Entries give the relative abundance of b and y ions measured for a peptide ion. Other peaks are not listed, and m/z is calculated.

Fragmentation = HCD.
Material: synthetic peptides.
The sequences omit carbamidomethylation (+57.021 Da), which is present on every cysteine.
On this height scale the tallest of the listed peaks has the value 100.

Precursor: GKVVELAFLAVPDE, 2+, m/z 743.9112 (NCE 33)
148.060	1	y1+
186.124	1	b2+
263.087	12	y2+
360.140	100	y3+
384.261	2	b4+
459.209	5	y4+
513.303	2	b5+
626.387	4	b6+
697.424	5	b7+
844.493	6	b8+
957.577	6	b9+
1028.614	14	b10+
1127.682	9	b11+

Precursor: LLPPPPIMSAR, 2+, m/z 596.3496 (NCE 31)
175.119	2	y1+
227.175	4	b2+
337.686	7	y6++
386.213	47	y7++
434.739	53	y8++
464.229	1	y4+
483.265	100	y9++
577.313	1	y5+
674.365	11	y6+
771.418	32	y7+
868.471	15	y8+
965.524	16	y9+

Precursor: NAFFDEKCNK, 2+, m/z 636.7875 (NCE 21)
147.113	6	y1+
186.087	35	b2+
261.156	5	y2+
333.156	53	b3+
421.186	12	y3+
470.713	4	y7++
480.224	7	b4+
544.247	100	y8++
549.281	11	y4+
579.766	27	y9++
595.251	8	b5+
678.324	19	y5+
724.294	5	b6+
793.351	27	y6+
852.389	2	b7+
940.419	55	y7+
1012.419	3	b8+
1087.488	26	y8+
1126.462	4	b9+

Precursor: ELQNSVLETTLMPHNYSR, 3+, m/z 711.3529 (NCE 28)
175.119	2	y1+
243.134	11	b2+
262.151	2	y2+
338.662	4	y5++
371.193	7	b3+
387.188	17	y6++
425.214	2	y3+
452.708	6	y7++
509.250	4	y8++
539.257	7	y4+
559.774	5	y9++
572.267	2	b5+
610.298	16	y10++
671.336	4	b6+
674.819	24	y11++
676.316	6	y5+
731.361	46	y12++
773.369	100	y6+
780.896	15	y13++
824.412	12	y14++
881.433	19	y15++
904.409	34	y7+
945.462	8	y16++
1017.493	12	y8+
1118.541	8	y9+
1219.589	10	y10+
1348.631	6	y11+
1461.715	4	y12+

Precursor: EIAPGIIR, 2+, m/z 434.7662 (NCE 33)
175.119	12	y1+
243.134	14	b2+
278.184	76	y5++
288.203	10	y2+
313.703	3	y6++
401.287	6	y3+
458.309	43	y4+
555.361	100	y5+
626.398	55	y6+
739.482	2	y7+

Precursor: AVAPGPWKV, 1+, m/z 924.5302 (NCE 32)
171.113	3	b2+
242.150	2	b3+
246.181	8	y2+
396.224	1	b5+
432.261	2	y3+
493.277	1	b6+
529.313	18	y4+
586.335	11	y5+
679.356	2	b7+
683.388	100	y6+
754.425	23	y7+

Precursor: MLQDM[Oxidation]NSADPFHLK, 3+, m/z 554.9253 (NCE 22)
147.113	4	y1+
245.132	30	b2+
260.197	3	y2+
321.192	30	y5++
373.190	6	b3+
378.706	7	y6++
397.256	3	y3+
414.224	3	y7++
457.740	4	y8++
488.217	3	b4+
588.279	7	y10++
635.253	5	b5+
641.377	51	y5+
645.793	28	y11++
702.290	4	b12++
709.822	100	y12++
749.296	6	b6+
756.404	28	y6+
758.832	3	b13++
766.364	52	y13++
827.441	18	y7+
836.328	6	b7+
914.473	3	y8+
1022.392	6	b9+

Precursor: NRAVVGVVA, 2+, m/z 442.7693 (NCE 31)
189.123	24	y2+
271.151	1	b2+
299.177	4	b6++
342.188	1	b3+
441.257	5	b4+
540.325	4	b5+
597.347	69	b6+
696.415	100	b7+
795.484	4	b8+